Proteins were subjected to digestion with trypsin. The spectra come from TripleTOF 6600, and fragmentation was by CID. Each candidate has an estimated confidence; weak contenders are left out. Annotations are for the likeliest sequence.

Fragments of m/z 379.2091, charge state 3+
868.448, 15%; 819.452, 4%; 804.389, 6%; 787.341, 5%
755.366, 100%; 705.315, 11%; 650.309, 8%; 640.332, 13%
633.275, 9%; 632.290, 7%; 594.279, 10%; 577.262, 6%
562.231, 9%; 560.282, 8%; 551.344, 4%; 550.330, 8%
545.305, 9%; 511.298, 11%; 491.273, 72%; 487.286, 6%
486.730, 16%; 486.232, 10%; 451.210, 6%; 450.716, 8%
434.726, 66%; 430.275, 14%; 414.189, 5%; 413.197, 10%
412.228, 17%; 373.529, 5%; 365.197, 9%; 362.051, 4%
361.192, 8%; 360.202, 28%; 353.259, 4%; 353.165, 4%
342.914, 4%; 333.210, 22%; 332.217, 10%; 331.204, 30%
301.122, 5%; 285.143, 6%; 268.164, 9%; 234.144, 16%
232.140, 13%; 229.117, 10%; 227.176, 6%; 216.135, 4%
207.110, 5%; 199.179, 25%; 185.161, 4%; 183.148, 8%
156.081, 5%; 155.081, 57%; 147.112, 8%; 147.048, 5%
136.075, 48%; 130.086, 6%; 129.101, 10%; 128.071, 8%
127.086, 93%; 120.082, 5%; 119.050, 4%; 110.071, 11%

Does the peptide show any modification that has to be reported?
No, none to report.

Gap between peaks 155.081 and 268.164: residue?
With a residue mass of 113.084, leucine or isoleucine (L/I) matches the gap of 113.083.

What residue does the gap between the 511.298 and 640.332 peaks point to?
The gap comes to 129.034. The residue that fits is glutamate (E), residue mass 129.043.

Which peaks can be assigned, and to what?
147.112: y1 +K, 412.228: y3 +HQ, 511.298: y4 +V, 640.332: y5 +E, 755.366: y6 +D, 868.448: y7 +I, 434.726: y7++, 491.273: y8++ +I, 360.202: y9+++ +P, 155.081: b2 +GP, 268.164: b3 +I, 129.101: y1-H2O, 130.086: y1-NH3, 127.086: a2, 373.529: parent-NH3+++, 199.179: internal II-CO, 227.176: internal II, 229.117: internal ID, 110.071: Imm-H

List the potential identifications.
- GPIIDEVHQK (confidence 99%)